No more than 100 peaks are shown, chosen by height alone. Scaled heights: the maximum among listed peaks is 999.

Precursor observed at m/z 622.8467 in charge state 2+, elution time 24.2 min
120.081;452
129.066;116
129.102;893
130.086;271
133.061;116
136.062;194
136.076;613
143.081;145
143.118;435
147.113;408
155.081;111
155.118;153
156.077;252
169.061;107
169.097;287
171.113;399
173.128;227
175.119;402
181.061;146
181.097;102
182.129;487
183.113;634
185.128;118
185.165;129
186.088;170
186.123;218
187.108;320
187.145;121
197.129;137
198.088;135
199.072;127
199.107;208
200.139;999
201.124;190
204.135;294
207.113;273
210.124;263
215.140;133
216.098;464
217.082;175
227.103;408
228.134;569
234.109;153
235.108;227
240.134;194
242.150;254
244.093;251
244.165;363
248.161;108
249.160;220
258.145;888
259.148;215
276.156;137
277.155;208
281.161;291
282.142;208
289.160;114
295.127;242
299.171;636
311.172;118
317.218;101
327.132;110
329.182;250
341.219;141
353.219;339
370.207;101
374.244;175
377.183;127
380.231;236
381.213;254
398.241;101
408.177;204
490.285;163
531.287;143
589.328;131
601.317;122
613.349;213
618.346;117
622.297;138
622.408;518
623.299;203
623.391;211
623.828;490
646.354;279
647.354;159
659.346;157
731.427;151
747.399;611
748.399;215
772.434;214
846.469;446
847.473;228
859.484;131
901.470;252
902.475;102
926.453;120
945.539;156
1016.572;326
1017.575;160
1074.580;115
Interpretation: VASQQIQTLEK
Estimated confidence: 0.90
Close rivals: none close
Calculated monoisotopic mass: 1243.6772 Da | Matched intensity: 18% | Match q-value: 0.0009 | Protein's organism: Mus musculus | Neutral mass: 1243.679 Da | Termini: one end was not made by the enzyme | Stretches of unproven order: V1-A2, T8-L9
What each peak is: 129.10 y1-H2O, 130.09 y1-NH3, 143.12 a2, 147.11 y1, 171.11 b2, 240.13 b3-H2O, 258.15 b3, 259.15 b3 isotope, 276.16 y2, 490.29 y4, 601.32 y5-NH3, 618.35 y5, 731.43 y6, 859.48 y7, 1074.58 y9

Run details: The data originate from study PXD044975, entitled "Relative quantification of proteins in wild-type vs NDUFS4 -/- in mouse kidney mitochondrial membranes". The sample was obtained from Mus musculus. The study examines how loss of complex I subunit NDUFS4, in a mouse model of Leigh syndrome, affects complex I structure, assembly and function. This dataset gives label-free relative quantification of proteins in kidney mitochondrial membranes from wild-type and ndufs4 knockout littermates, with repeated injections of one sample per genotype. Sample conditions: material: kidney mitochondrial membranes; genotype: wild type; health: healthy; time: age 4-5 weeks. Digest: trypsin. Precursors were fragmented using HCD; instrument: Q Exactive HF.